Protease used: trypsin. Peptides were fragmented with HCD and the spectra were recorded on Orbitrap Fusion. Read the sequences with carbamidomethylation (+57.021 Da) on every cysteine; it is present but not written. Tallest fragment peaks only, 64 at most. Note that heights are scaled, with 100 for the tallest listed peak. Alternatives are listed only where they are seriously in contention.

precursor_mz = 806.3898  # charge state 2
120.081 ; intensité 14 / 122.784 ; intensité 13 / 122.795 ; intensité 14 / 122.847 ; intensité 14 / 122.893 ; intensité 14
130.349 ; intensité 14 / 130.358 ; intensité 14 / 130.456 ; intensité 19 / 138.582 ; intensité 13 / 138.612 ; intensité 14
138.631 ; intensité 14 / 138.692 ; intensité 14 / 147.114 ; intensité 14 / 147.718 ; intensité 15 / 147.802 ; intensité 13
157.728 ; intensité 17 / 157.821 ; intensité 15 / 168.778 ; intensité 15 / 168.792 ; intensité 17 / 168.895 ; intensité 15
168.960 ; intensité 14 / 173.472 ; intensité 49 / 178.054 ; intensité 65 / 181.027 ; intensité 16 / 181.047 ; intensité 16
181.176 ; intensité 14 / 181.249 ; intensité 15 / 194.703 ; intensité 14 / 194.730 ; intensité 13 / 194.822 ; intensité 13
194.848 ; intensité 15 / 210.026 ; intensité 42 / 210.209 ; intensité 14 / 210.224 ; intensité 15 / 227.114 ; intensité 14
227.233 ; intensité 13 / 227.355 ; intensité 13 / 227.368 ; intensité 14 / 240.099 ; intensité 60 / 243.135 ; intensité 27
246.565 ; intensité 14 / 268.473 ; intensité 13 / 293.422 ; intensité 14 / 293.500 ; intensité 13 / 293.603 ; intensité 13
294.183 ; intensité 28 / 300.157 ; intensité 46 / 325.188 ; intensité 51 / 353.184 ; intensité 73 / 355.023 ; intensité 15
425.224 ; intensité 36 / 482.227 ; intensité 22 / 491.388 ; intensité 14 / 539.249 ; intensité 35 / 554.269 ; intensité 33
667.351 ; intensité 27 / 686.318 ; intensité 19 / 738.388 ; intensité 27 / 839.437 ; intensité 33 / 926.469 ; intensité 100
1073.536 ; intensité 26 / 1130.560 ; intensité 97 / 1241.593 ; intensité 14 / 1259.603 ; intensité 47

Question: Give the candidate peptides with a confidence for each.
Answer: (-17.03)-QQIEGFSTALEMFK [confident]

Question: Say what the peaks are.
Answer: {"120.08": "imm. F", "147.11": "y1", "240.10": "b2", "243.14": "int. IE", "294.18": "y2", "300.16": "int. IEG", "325.19": "a3", "353.18": "b3", "425.22": "y3", "482.23": "b4", "539.25": "b5", "554.27": "y4", "667.35": "y5", "686.32": "b6", "738.39": "y6", "839.44": "y7", "926.47": "y8", "1073.54": "y9", "1130.56": "y10", "1241.59": "y11-H2O", "1259.60": "y11"}